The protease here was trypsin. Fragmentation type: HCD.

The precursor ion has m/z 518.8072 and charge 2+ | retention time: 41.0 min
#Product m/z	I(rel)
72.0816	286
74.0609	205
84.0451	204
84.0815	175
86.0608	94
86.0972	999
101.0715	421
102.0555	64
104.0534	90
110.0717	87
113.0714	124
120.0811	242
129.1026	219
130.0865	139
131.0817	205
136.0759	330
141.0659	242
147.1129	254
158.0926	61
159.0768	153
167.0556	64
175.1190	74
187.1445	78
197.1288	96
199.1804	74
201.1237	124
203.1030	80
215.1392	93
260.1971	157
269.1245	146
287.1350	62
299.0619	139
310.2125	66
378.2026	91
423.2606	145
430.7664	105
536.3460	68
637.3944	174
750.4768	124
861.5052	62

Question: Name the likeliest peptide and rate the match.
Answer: GTQITLYLK
Confidence in the match: 99%
Other contenders: -

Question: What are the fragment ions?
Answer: Imm-L/I at 86.0972, Imm-Q at 101.0715, Imm-Y at 136.0759, y1 at 147.1129, b2-H2O at 141.0659, y1-H2O at 129.1026, Imm-T at 74.0609, a2 at 131.0817, Imm-Q-NH3 at 84.0451, Imm-K-NH3 at 84.0815, y5 at 637.3944, y2 at 260.1971, b2 at 159.0768, b3-H2O at 269.1245, y3 at 423.2606, y1-NH3 at 130.0865, y6 at 750.4768, y7-H2O²⁺ at 430.7664, internal-IT-H2O at 197.1288, internal-IT at 215.1392, internal-TLY at 378.2026, internal-IT-CO at 187.1445, y4 at 536.3460, y7-NH3 at 861.5052, b3 at 287.1350